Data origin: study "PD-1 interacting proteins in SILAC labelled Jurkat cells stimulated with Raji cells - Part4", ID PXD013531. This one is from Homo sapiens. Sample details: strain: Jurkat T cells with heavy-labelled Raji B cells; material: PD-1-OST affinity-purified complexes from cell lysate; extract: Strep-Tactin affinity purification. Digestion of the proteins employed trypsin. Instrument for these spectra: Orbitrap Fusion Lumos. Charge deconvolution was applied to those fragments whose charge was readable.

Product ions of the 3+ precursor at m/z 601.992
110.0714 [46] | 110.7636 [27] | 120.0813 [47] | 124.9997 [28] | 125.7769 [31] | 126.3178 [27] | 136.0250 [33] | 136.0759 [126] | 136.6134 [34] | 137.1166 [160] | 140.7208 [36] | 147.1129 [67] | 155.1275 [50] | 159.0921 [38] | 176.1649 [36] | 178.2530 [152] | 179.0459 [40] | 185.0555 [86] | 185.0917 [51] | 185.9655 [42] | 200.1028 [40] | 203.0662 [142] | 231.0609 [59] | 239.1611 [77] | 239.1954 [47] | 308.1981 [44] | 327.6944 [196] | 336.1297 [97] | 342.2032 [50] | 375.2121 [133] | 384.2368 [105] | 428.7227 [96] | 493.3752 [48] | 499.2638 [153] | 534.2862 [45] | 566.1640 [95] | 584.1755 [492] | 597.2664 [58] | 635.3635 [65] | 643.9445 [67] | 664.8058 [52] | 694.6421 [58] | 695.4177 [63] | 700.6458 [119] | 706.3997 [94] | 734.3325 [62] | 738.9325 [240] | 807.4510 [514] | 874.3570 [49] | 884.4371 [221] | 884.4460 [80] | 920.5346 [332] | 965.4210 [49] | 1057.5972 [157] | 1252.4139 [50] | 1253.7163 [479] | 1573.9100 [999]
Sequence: DDPSK[Label:13C(6)15N(2)]PVHLTAFLGYK[Label:13C(6)15N(2)] (very strong, 99%)
Molecular formula: C71[13C]12H126N16[15N]4O24; Calculated monoisotopic mass: 1802.9538 Da; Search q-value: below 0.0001; Species: Homo sapiens; Observed mass: 1802.954 Da; Order not fixed by the main ion series: P6-V7, F12-L13, G14-Y15
Annotation:
155.1275 → y1
375.2121 → y3
635.3635 → y5
706.3997 → y6
807.4510 → y7
920.5346 → y8
1057.5972 → y9
1253.7163 → y11
695.4177 → y12(2+)
738.9325 → y13(2+)
1573.9100 → y14
231.0609 → b2
884.4371 → b8
499.2638 → b9(2+)
137.1166 → y1-H2O
203.0662 → a2
185.0917 → internal PS
110.0714 → imm. H
120.0813 → imm. F
136.0759 → imm. Y